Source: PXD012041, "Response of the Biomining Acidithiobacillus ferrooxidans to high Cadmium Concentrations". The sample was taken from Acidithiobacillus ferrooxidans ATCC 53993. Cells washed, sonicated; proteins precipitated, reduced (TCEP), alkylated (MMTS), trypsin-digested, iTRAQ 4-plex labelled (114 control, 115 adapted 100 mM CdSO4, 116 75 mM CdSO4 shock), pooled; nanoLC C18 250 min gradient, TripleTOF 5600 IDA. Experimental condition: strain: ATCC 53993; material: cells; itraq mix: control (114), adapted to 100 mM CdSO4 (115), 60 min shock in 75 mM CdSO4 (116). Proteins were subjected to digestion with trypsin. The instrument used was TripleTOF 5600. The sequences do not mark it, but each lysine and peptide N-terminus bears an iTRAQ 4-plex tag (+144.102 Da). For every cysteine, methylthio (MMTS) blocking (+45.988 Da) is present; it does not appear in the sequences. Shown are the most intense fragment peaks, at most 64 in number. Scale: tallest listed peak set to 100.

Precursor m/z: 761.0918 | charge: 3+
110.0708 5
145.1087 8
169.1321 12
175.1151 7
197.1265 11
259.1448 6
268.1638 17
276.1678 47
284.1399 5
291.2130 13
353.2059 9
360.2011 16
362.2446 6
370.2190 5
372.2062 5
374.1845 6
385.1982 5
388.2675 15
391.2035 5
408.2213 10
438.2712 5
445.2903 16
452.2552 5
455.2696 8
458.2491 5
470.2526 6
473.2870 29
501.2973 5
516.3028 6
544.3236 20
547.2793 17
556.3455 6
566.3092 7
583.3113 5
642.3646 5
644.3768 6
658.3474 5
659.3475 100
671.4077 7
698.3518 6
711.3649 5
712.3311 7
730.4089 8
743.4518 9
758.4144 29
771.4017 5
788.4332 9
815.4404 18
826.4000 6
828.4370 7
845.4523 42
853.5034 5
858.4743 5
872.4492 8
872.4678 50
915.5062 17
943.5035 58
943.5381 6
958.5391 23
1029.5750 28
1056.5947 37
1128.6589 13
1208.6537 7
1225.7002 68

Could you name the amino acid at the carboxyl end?
It is arginine (R).

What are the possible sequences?
TGGLADVGGALPVALGQLGVDTR
Confidence: 0.99

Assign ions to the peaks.
145.1087,cleaved tag
259.1448,y2-NH3+
276.1678,y2+
360.2011,b3+
391.2035,y3+
438.2712,PVALG internal
445.2903,a4+
455.2696,b4-H2O+
473.2870,b4+
544.3236,b5+
547.2793,y5+
642.3646,y6-H2O+
659.3475,b6+
758.4144,b7+
771.4017,y7-NH3+
788.4332,y7+
815.4404,b8+
828.4370,y8-NH3+
845.4523,y8+
872.4678,b9+
915.5062,a10+
943.5035,b10+
958.5391,y9+
1029.5750,y10+
1056.5947,b11+
1128.6589,y11+
1208.6537,y12-NH3+
1225.7002,y12+

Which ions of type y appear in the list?
y2, y3, y5, y7, y8, y9, y10, y11 and y12.

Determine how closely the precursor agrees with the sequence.
The calculated m/z comes out at 761.0926, for an error of -1.0 ppm.

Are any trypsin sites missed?
The peptide contains none.